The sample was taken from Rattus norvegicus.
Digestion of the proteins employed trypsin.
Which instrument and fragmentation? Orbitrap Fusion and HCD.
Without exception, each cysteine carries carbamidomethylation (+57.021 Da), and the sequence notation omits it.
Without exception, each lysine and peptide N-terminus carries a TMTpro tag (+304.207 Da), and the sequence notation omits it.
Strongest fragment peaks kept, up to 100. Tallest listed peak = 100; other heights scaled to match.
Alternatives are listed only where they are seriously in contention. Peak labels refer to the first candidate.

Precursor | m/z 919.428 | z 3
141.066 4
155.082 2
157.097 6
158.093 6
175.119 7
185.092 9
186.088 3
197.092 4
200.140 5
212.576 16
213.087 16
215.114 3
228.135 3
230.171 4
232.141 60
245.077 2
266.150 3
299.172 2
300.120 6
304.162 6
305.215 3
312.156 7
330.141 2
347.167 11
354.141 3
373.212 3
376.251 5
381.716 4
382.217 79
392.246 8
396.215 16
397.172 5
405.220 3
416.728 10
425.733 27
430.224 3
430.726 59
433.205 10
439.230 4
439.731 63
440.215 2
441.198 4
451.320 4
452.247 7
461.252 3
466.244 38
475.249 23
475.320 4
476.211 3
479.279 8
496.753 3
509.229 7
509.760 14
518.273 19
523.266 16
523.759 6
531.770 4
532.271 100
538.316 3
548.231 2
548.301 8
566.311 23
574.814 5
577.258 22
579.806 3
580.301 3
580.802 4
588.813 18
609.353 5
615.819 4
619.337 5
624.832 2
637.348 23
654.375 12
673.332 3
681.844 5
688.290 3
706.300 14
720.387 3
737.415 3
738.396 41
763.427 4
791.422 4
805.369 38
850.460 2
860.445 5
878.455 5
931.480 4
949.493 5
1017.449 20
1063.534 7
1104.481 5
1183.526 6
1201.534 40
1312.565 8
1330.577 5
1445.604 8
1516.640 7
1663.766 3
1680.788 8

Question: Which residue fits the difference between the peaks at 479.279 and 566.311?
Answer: Difference 87.032, in line with serine (S) (residue mass 87.032).

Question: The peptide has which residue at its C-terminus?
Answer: Arginine, R.

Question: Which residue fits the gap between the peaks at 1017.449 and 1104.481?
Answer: The step is 87.032; serine (S) has residue mass 87.032 and matches it.

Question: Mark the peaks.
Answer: 175.119 y1; 232.141 y2; 347.167 y3; 476.211 y4; 577.258 y5; 706.300 y6; 805.369 y7; 1017.449 y9; 509.229 y9++; 1104.481 y10; 1201.534 y11; 1330.577 y12; 1445.604 y13; 1516.640 y14; 392.246 b1; 479.279 b2; 566.311 b3; 637.348 b4; 158.093 y1-NH3; 215.114 y2-NH3; 330.141 y3-NH3; 688.290 y6-H2O; 1183.526 y11-H2O; 1312.565 y12-H2O; 548.301 b3-H2O; 619.337 b4-H2O; 720.387 b5-CH4SO; 791.422 b6-CH4SO; 878.455 b7-CH4SO; 949.493 b8-CH4SO; 1063.534 b9-CH4SO; 538.316 a3; 609.353 a4; 299.172 int. ANL; 300.120 int. SPD; 312.156 int. PDV; 397.172 int. PSPD; 441.198 int. PDVE; 305.215 tag ion

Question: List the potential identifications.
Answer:
- SSSAM(+15.99)ASANLADEPSPDVETEDGR (fairly high, 90%)